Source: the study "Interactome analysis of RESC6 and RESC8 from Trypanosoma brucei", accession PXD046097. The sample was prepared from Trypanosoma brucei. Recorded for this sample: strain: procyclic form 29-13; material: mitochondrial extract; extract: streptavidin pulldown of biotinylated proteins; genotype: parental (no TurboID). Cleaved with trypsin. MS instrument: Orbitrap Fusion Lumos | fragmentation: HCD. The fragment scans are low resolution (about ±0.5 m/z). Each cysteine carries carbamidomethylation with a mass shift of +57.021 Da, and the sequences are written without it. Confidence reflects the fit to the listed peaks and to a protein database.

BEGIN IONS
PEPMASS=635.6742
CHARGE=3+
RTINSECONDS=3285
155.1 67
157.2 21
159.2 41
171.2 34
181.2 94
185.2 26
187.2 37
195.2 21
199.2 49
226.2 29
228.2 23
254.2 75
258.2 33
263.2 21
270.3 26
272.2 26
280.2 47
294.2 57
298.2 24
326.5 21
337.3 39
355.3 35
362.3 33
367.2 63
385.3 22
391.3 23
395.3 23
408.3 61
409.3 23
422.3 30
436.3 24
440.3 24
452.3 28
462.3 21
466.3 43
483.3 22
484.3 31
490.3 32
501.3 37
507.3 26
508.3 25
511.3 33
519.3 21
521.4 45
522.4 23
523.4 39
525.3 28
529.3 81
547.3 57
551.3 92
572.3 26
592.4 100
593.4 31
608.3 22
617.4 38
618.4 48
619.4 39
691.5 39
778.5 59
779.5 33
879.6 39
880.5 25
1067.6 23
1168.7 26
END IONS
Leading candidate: ADPTVPGVTSTTSVALNFK (99%)
Modified residues: none
Chemical formula: C84H137N21O29
Monoisotopic mass: 1903.9891 Da
Mass error: +6.1 ppm
Bond coverage: 12 of 18
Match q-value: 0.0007
Protein: Phosphoenolpyruvate carboxykinase (ATP), glycosomal (P13735)
Observed mass: 1904.001 Da
What each peak is: 294.2 y2, 408.3 y3, 521.4 y4, 592.4 y5, 691.5 y6, 778.5 y7, 879.6 y8, 440.3 y8++, 1067.6 y10, 1168.7 y11, 187.2 b2, 385.3 b4, 484.3 b5, 391.3 y3-NH3, 525.3 y10-H2O++, 367.2 b4-H2O, 466.3 b5-H2O, 159.2 a2, 409.3 y3 M+1, 593.4 y5 M+1, 779.5 y7 M+1, 880.5 y8 M+1